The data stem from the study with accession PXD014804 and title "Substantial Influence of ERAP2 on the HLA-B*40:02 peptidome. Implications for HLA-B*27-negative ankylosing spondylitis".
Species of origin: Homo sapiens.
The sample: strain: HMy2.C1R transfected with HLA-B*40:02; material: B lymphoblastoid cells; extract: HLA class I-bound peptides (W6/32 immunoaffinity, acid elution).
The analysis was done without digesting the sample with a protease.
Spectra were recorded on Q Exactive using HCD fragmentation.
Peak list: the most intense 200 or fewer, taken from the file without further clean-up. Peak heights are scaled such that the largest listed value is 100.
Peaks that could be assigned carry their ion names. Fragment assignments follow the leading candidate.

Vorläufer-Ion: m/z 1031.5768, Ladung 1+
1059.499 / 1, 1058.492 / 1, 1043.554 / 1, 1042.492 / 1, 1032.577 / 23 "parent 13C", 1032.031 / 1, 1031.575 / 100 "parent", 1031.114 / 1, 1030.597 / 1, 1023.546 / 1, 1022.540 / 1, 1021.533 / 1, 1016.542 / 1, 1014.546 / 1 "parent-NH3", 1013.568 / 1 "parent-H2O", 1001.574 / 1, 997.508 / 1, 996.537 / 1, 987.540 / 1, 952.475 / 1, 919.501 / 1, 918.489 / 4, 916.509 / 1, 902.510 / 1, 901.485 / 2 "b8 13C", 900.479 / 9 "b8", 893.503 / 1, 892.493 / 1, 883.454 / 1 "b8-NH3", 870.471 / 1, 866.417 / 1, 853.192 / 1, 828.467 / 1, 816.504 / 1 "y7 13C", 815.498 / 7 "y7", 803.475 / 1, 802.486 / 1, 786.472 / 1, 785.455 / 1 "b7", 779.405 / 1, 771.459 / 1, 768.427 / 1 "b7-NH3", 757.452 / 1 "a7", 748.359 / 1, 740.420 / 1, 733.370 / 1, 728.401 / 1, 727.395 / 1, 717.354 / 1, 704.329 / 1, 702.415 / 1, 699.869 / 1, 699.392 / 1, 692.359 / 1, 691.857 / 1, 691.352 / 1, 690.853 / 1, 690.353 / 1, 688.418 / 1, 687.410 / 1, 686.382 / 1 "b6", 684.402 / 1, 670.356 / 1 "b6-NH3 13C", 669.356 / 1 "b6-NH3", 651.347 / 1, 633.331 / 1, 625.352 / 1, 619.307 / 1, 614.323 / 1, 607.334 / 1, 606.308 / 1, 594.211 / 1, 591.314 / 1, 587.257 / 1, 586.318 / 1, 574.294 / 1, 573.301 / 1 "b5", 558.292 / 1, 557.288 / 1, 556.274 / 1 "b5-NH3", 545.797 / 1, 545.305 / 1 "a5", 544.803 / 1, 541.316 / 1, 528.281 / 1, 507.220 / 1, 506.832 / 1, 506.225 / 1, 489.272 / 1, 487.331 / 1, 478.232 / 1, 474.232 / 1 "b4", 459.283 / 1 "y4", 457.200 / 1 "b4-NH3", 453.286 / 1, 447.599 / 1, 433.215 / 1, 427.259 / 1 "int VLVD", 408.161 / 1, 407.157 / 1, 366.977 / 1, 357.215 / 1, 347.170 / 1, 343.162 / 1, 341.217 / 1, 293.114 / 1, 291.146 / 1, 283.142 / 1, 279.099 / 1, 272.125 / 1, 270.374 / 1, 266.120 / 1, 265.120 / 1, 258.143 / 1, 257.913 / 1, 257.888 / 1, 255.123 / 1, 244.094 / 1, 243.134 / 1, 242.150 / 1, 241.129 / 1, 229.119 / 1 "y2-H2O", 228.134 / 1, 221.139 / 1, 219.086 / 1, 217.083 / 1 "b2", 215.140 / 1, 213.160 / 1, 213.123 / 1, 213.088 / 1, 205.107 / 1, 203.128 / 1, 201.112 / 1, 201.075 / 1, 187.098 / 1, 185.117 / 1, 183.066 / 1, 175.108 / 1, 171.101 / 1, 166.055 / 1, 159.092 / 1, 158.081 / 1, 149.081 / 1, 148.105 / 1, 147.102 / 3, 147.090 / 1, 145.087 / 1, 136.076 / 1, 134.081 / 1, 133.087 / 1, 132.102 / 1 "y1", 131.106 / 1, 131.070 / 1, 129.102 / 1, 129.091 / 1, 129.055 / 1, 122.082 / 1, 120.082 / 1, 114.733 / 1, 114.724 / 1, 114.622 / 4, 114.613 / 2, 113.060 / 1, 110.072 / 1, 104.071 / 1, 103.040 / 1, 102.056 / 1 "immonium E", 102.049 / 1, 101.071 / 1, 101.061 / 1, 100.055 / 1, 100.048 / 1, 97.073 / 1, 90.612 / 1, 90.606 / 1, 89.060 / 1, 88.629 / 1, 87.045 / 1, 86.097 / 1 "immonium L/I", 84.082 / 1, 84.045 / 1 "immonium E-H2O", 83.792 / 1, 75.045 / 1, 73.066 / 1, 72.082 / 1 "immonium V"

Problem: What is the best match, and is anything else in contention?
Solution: SETRVLVDI
Match probability: 98%

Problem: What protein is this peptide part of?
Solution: Squalene monooxygenase (SQLE, Q14534), residues 340 to 348.

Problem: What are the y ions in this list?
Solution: y1, y4 and y7.

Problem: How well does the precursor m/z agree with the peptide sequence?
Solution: The error is +3.5 ppm relative to the theoretical m/z of 1031.5732.